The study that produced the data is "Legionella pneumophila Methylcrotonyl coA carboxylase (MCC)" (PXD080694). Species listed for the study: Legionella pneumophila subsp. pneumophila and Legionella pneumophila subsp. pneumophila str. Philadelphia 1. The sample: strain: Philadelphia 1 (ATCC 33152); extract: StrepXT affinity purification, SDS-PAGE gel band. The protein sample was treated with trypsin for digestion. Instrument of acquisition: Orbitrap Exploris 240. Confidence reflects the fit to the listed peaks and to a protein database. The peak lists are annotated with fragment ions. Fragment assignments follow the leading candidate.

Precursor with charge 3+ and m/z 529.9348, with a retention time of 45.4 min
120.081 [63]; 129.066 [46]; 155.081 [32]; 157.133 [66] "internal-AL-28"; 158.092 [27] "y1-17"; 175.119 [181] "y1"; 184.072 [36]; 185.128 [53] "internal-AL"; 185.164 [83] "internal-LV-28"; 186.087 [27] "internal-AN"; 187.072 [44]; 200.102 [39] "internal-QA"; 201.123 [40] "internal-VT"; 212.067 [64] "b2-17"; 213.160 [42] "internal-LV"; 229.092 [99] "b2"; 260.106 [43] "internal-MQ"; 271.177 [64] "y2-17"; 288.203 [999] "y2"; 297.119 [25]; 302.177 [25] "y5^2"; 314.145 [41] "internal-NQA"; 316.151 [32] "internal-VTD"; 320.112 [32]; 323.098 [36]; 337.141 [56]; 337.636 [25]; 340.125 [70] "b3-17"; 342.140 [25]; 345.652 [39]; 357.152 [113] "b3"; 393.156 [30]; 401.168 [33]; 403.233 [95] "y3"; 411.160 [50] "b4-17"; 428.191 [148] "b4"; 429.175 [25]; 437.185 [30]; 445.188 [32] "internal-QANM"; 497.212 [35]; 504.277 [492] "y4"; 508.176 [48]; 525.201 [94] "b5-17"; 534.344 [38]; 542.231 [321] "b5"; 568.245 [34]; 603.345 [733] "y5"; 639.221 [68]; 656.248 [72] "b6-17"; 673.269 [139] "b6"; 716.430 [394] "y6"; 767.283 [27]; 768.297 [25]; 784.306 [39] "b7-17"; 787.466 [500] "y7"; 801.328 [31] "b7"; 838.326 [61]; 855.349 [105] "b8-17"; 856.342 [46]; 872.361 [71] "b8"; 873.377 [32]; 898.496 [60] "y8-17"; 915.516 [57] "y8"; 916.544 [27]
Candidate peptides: {"NNQANMQALVTDLR": "99%"}
Molecular formula: C64H110N22O23S | Calculated monoisotopic mass: 1586.7835 Da | Bond coverage: 12 of 13 | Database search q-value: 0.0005 | From protein: Propionyl CoA carboxylase beta subunit (lpg1827, Q5ZUH1) | Protein positions: 17-30 | Order not shown by the fragments: none